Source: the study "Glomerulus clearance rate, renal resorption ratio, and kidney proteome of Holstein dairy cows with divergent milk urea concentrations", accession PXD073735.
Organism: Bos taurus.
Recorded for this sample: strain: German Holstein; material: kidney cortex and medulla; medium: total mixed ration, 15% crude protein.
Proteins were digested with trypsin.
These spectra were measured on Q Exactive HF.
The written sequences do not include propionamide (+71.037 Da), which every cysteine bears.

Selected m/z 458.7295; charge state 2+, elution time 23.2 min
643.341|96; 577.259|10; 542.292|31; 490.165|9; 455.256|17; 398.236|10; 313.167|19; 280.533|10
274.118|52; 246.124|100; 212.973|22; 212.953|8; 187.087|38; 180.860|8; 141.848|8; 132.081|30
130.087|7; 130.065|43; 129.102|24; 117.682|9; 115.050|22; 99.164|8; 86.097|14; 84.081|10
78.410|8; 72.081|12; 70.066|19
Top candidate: SWTSGPGPK (confidence 0.99)
Mods: none
Calculated mass: 915.4450 Da
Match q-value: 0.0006
Protein: Small integral membrane protein 26 (A0A3Q1M7N8)
Location: 81-89
Protein's organism: Bos taurus
Residues whose order the peaks leave open: S1-W2, P6-K9
Fragment assignments: P immonium at 70.07, K-NH3 immonium at 84.08, y1-H2O at 129.10, y1-NH3 at 130.09, a2 at 246.12, b2 at 274.12, y7-H2O++ at 313.17, y4 at 398.24, y5 at 455.26, y6 at 542.29, y7 at 643.34